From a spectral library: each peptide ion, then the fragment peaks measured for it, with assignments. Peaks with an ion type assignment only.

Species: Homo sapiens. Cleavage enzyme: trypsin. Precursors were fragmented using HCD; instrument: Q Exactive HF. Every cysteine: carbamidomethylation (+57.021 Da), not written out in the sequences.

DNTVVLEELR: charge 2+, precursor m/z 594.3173
{173.129, 14} = internal TV-CO
{175.119, 25} = y1
{183.112, 9} = internal TV-H2O
{201.124, 9} = internal TV
{213.160, 7} = internal VL
{230.077, 36} = b2
{288.203, 14} = y2
{303.130, 10} = a3
{313.115, 50} = b3-H2O
{331.125, 24} = b3
{412.182, 9} = b4-H2O
{417.247, 12} = y3
{546.288, 14} = y4
{659.372, 42} = y5
{758.441, 100} = y6
{857.512, 23} = y7
How sure: 99%

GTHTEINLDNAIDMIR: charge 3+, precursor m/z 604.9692
{110.072, 41} = imm(H)
{175.119, 41} = y1
{301.115, 12} = internal DNA
{419.244, 67} = y3
{526.226, 21} = b5
{534.269, 100} = y4
{647.355, 69} = y5
{718.393, 15} = y6
{832.437, 42} = y7
{947.463, 12} = y8
How sure: 99%